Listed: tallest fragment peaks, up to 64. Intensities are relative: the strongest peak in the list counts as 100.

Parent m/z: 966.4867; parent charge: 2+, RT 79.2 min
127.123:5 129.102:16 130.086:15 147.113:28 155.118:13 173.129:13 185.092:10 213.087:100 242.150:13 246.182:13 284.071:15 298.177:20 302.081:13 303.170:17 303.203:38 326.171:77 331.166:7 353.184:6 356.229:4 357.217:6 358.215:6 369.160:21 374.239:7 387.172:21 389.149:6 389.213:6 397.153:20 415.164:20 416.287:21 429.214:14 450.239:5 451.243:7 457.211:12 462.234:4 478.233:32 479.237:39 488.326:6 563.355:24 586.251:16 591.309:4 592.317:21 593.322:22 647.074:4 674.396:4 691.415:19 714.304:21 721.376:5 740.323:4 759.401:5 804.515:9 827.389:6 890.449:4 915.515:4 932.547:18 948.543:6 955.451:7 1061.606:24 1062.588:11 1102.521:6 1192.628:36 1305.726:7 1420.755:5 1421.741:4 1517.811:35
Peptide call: C[Pyro-carbamidomethyl]ASIPDIMEQLQFIGVK
Probability: 70%
Precursor neutral mass: 1930.959 Da
Assigned peaks:
  147.113 y1 +K
  246.182 y2 +V
  303.203 y3 +G
  416.287 y4 +I
  563.355 y5 +F
  691.415 y6 +Q
  932.547 y8 +QL
  1061.606 y9 +E
  1192.628 y10 +M
  1305.726 y11 +I
  1420.755 y12 +D
  1517.811 y13 +P
  759.401 y13^2
  302.081 b3 +C[Pyro-carbamidomethyl]AS
  415.164 b4 +I
  740.323 b7 +PDI
  129.102 y1-H2O
  130.086 y1-NH3
  674.396 y6-NH3
  284.071 b3-H2O
  397.153 b4-H2O
  387.172 a4
  298.177 SIP internal
  326.171 IPD internal
  389.149 MEQ internal
  457.211 PDIM internal
  586.251 PDIME internal

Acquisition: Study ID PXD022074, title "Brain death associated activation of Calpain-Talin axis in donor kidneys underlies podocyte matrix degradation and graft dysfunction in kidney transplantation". Source organism: Homo sapiens. Conditions of this sample: run type: fraction series; material: kidney cortex biopsy, pooled; fraction: gel slice 10. Enzymatic digestion was performed using trypsin. MS instrument: Q Exactive HF.